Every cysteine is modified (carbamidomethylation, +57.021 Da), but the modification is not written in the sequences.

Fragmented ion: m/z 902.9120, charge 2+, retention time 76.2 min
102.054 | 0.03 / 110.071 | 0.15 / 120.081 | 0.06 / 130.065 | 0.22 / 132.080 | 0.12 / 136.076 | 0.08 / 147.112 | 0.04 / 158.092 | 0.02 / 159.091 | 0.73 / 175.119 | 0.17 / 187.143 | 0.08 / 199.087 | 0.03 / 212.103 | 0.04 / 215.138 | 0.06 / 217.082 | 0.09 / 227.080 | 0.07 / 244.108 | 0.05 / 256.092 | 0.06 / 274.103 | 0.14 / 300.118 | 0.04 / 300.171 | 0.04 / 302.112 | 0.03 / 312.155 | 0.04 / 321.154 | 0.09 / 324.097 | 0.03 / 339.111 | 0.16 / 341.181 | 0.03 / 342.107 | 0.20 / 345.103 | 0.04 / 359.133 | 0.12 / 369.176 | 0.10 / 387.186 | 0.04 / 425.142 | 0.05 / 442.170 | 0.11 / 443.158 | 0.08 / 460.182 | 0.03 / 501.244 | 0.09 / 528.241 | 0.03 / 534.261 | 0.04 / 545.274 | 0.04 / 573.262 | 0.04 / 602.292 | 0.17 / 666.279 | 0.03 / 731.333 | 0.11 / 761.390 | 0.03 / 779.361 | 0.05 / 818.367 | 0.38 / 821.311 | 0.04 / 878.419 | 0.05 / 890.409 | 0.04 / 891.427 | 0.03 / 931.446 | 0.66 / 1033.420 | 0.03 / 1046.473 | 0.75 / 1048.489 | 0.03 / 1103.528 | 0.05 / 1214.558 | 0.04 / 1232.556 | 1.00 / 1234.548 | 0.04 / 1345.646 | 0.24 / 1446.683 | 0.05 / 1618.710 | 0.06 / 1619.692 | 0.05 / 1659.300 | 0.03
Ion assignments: 175.119 = y1 +R, 501.244 = y3 +YY, 602.292 = y4 +T, 731.333 = y5 +E, 818.367 = y6 +S, 931.446 = y7 +L, 1046.473 = y8 +D, 1232.556 = y9 +W, 1345.646 = y10 +L, 1446.683 = y11 +T, 244.108 = b2 +WG, 359.133 = b3 +D, 460.182 = b4 +T, 573.262 = b5 +L, 158.092 = y1-NH3, 321.154 = y2-NH3, 1214.558 = y9-H2O, 442.170 = b4-H2O, 545.274 = a5, 187.143 = internal TL-CO, 215.138 = internal TL, 217.082 = internal DT, 256.092 = internal GDT-H2O, 274.103 = internal GDT, 300.171 = internal LW, 302.112 = internal WD, 387.186 = internal GDTL, 102.054 = imm(E), 136.076 = imm(Y), 159.091 = imm(W)
Assignment: WGDTLWDLSETYYR (very strong, 99%)
Modifications: none
Precursor error: -0.5 ppm
Matched intensity: 72%
Bonds covered: 11 of 13
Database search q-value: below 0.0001
Source protein: LysM domain-containing protein (HMPREF9195_00644, A0AA87TFU2)
Neutral mass: 1803.809 Da
Order not shown by the fragments: W1-G2

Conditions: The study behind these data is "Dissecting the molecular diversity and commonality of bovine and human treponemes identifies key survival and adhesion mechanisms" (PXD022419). Experimental condition: material: cell pellet. For digestion, trypsin was used. Acquired on Q Exactive.